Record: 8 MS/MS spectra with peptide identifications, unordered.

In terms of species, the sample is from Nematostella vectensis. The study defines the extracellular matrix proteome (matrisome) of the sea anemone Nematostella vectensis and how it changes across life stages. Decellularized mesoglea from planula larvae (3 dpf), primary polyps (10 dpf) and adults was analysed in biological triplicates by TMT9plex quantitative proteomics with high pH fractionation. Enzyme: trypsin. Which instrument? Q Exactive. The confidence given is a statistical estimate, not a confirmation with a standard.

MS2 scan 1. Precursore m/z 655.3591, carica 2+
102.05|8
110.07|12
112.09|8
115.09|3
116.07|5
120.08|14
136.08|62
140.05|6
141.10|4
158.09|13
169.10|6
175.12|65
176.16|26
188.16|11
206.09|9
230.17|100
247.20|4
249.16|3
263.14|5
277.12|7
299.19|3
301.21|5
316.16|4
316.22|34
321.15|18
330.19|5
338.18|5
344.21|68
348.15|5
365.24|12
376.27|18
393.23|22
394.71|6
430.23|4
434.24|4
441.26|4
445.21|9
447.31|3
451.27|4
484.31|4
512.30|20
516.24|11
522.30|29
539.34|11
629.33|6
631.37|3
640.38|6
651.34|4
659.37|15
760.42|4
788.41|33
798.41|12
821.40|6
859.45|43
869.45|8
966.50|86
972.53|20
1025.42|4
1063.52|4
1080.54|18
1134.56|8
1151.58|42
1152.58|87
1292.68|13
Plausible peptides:
1. [TMT6plex]-NPAFEALYR	0.99
Bond coverage: 8 of 8
Interpreted peaks: 102.05 is imm(E) | 112.09 is imm(R-NH3) | 120.08 is imm(F) | 136.08 is imm(Y) | 141.10 is internal PA-CO | 158.09 is y1-NH3 | 169.10 is internal PA | 175.12 is y1 | 230.17 is whole tag | 277.12 is internal FE | 316.16 is internal PAF | 316.22 is a1 | 321.15 is y2-NH3 | 338.18 is y2 | 344.21 is b1 | 348.15 is internal AFE | 434.24 is y3-NH3 | 441.26 is b2 | 445.21 is internal PAFE | 451.27 is y3 | 484.31 is a3 | 512.30 is b3 | 516.24 is internal PAFEA | 522.30 is y4 | 629.33 is internal PAFEAL | 631.37 is a4 | 651.34 is y5 | 659.37 is b4 | 760.42 is a5 | 788.41 is b5 | 798.41 is y6 | 859.45 is b6 | 869.45 is y7 | 966.50 is y8 | 972.53 is b7

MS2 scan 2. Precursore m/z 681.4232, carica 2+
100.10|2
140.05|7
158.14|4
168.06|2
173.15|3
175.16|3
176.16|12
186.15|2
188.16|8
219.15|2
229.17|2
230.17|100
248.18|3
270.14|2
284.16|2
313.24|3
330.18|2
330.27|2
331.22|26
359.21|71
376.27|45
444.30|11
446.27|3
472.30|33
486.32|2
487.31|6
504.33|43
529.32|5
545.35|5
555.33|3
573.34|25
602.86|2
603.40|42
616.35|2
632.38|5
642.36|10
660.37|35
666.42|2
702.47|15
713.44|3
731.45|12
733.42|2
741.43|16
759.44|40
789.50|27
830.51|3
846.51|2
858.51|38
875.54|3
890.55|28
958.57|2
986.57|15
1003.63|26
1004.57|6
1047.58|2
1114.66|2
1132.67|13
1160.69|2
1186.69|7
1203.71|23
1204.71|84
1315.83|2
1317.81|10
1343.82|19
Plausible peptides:
1. [TMT6plex]-ELTSVVQK[TMT6plex]	0.99
Bond coverage: 7 of 7
Interpreted peaks: 230.17 is whole tag | 331.22 is a1 | 359.21 is b1 | 376.27 is y1 | 444.30 is a2 | 472.30 is b2 | 486.32 is y2-H2O | 487.31 is y2-NH3 | 504.33 is y2 | 545.35 is a3 | 555.33 is b3-H2O | 573.34 is b3 | 603.40 is y3 | 632.38 is a4 | 642.36 is b4-H2O | 660.37 is b4 | 702.47 is y4 | 731.45 is a5 | 741.43 is b5-H2O | 759.44 is b5 | 789.50 is y5 | 830.51 is a6 | 858.51 is b6 | 890.55 is y6 | 958.57 is a7 | 986.57 is b7 | 1003.63 is y7

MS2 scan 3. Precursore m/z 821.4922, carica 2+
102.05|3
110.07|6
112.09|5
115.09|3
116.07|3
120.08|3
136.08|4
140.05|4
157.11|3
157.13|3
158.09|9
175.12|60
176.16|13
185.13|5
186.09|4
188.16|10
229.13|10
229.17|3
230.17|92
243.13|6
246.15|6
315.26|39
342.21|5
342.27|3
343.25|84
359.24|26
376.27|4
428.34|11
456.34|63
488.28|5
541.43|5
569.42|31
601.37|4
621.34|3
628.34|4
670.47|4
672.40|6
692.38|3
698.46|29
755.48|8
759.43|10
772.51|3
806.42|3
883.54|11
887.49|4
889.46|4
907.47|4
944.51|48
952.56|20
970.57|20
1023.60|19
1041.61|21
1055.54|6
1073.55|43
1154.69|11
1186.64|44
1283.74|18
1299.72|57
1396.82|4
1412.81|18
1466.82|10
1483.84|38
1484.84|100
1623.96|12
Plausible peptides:
1. [TMT6plex]-LLIEGQSAIELAR	0.99
Bond coverage: 12 of 12
Interpreted peaks: 102.05 is imm(E) | 112.09 is imm(R-NH3) | 157.11 is y1-H2O | 157.13 is internal AI-CO | 158.09 is y1-NH3 | 175.12 is y1 | 185.13 is internal AI | 186.09 is internal GQ | 229.13 is y2-NH3 | 230.17 is whole tag | 243.13 is internal IE | 246.15 is y2 | 315.26 is a1 | 342.21 is y3-NH3 | 343.25 is b1 | 359.24 is y3 | 428.34 is a2 | 456.34 is b2 | 488.28 is y4 | 541.43 is a3 | 569.42 is b3 | 601.37 is y5 | 670.47 is a4 | 672.40 is y6 | 698.46 is b4 | 755.48 is b5 | 759.43 is y7 | 883.54 is b6 | 887.49 is y8 | 944.51 is y9 | 952.56 is b7-H2O | 970.57 is b7 | 1023.60 is b8-H2O | 1041.61 is b8 | 1055.54 is y10-H2O | 1073.55 is y10 | 1154.69 is b9 | 1186.64 is y11 | 1283.74 is b10 | 1299.72 is y12 | 1396.82 is b11

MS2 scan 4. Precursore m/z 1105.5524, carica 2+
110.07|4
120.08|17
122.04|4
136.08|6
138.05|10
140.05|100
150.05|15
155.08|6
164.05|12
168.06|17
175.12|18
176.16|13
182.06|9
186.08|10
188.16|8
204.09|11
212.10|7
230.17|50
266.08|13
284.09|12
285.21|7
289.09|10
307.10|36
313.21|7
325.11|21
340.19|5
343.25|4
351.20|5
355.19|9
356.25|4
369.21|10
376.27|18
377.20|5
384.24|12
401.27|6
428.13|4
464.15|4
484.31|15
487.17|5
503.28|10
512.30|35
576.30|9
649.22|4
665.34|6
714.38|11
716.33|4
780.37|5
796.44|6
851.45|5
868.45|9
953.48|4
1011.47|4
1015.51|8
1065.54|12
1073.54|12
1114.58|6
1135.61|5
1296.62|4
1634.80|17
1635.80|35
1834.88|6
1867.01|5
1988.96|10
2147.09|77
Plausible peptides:
1. [TMT6plex]-M[Oxidation]AQPQNC[Carbamidomethyl]PLEIYTIMR	0.90
Bond coverage: 5 of 15
Interpreted peaks: 136.08 is imm(Y) | 175.12 is y1 | 230.17 is whole tag | 377.20 is b1 | 384.24 is b2-CH4SO | 512.30 is b3-CH4SO | 576.30 is b3 | 665.34 is y5-H2O | 796.44 is y6 | 851.45 is b6-CH4SO | 1073.54 is precursor-CH4SO^2 | 1135.61 is y9 | 1634.80 is y13

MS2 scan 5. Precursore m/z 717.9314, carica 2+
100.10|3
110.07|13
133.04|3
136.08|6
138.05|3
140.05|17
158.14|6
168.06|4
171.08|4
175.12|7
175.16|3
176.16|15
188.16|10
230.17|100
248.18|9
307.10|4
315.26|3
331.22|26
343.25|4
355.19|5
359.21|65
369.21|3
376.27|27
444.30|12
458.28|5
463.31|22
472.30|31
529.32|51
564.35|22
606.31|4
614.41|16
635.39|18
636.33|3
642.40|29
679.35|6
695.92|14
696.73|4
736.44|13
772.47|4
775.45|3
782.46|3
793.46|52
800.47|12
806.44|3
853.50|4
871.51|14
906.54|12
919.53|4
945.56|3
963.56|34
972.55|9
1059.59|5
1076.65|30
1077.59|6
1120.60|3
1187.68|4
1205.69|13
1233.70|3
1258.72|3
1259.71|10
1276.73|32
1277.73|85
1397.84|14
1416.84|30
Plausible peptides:
1. [TMT6plex]-ELGIGTATSK[TMT6plex]	0.99
Bond coverage: 9 of 9
Interpreted peaks: 230.17 is whole tag | 331.22 is a1 | 359.21 is b1 | 376.27 is y1 | 444.30 is a2 | 463.31 is y2 | 472.30 is b2 | 529.32 is b3 | 564.35 is y3 | 614.41 is a4 | 635.39 is y4 | 642.40 is b4 | 736.44 is y5 | 772.47 is a6 | 775.45 is y6-H2O | 782.46 is b6-H2O | 793.46 is y6 | 800.47 is b6 | 853.50 is b7-H2O | 871.51 is b7 | 906.54 is y7 | 945.56 is y8-H2O | 963.56 is y8 | 972.55 is b8 | 1059.59 is b9 | 1076.65 is y9

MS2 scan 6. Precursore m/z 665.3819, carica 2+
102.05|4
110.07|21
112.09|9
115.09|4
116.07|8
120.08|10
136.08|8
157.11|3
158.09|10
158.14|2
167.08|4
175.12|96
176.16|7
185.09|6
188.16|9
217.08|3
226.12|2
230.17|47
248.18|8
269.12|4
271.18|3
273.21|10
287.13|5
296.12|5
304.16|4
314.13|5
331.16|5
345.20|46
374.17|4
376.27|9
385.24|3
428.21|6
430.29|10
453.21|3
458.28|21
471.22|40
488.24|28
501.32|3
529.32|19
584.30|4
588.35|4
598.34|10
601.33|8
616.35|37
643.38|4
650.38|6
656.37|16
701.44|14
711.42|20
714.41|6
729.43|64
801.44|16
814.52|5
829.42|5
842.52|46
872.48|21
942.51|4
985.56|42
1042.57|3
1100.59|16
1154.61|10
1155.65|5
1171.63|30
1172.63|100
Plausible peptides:
1. [TMT6plex]-DLASLIPSER	0.99
Bond coverage: 8 of 9
Interpreted peaks: 102.05 is imm(E) | 112.09 is imm(R-NH3) | 157.11 is y1-H2O | 158.09 is y1-NH3 | 167.08 is internal PS-H2O | 175.12 is y1 | 185.09 is internal PS | 217.08 is internal SE | 230.17 is whole tag | 287.13 is y2-NH3 | 296.12 is internal PSE-H2O | 304.16 is y2 | 314.13 is internal PSE | 345.20 is b1 | 374.17 is y3-NH3 | 385.24 is internal LASL | 430.29 is a2 | 458.28 is b2 | 471.22 is y4-NH3 | 488.24 is y4 | 501.32 is a3 | 529.32 is b3 | 584.30 is y5-NH3 | 588.35 is a4 | 598.34 is b4-H2O | 601.33 is y5 | 616.35 is b4 | 656.37 is precursor-H2O^2 | 701.44 is a5 | 711.42 is b5-H2O | 714.41 is y6 | 729.43 is b5 | 801.44 is y7 | 814.52 is a6 | 842.52 is b6 | 872.48 is y8 | 985.56 is y9 | 1155.65 is b9

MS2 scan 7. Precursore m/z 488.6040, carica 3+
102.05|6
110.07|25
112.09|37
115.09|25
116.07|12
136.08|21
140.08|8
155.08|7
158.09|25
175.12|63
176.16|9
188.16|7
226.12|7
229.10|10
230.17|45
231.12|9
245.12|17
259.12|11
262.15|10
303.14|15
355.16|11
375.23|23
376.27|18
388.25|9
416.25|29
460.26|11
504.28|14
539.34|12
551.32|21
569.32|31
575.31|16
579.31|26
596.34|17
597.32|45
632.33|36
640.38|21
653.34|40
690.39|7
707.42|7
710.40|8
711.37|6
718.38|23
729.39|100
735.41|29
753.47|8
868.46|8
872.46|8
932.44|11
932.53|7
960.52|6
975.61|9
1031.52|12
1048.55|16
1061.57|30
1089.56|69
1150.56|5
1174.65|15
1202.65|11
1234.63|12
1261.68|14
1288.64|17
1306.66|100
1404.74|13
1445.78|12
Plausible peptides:
1. [TMT6plex]-WYRPGAEISR	0.99
Bond coverage: 9 of 9
Interpreted peaks: 102.05 is imm(E) | 112.09 is imm(R-NH3) | 136.08 is imm(Y) | 155.08 is internal PG | 158.09 is y1-NH3 | 175.12 is y1 | 226.12 is internal PGA | 230.17 is whole tag | 245.12 is y2-NH3 | 262.15 is y2 | 355.16 is internal PGAE | 375.23 is y3 | 388.25 is a1 | 416.25 is b1 | 504.28 is y4 | 551.32 is a2 | 575.31 is y5 | 579.31 is b2 | 632.33 is y6 | 707.42 is a3 | 711.37 is y7-H2O | 718.38 is b3-NH3 | 729.39 is y7 | 735.41 is b3 | 868.46 is y8-NH3 | 872.46 is b5-NH3 | 932.53 is a6 | 960.52 is b6 | 1031.52 is y9-NH3 | 1048.55 is y9 | 1061.57 is a7 | 1089.56 is b7 | 1174.65 is a8 | 1202.65 is b8

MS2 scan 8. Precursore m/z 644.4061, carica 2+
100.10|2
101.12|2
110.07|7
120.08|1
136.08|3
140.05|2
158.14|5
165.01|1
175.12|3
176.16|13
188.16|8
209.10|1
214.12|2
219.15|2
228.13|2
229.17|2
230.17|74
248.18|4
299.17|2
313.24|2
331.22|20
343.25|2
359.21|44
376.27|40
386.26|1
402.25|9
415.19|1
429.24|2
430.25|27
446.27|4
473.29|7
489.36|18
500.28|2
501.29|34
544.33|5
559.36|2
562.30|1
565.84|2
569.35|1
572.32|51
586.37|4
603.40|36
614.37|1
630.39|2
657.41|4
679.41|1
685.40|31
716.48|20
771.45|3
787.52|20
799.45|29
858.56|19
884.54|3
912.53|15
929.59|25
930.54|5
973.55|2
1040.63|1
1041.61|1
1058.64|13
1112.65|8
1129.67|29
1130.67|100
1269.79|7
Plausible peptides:
1. [TMT6plex]-EAAAINLK[TMT6plex]	0.99
Bond coverage: 7 of 7
Interpreted peaks: 214.12 is internal AAA | 228.13 is internal IN | 230.17 is whole tag | 299.17 is internal AIN | 331.22 is a1 | 359.21 is b1 | 376.27 is y1 | 402.25 is a2 | 430.25 is b2 | 473.29 is a3 | 489.36 is y2 | 501.29 is b3 | 544.33 is a4 | 572.32 is b4 | 586.37 is y3-NH3 | 603.40 is y3 | 657.41 is a5 | 685.40 is b5 | 716.48 is y4 | 771.45 is a6 | 787.52 is y5 | 799.45 is b6 | 858.56 is y6 | 884.54 is a7 | 912.53 is b7 | 929.59 is y7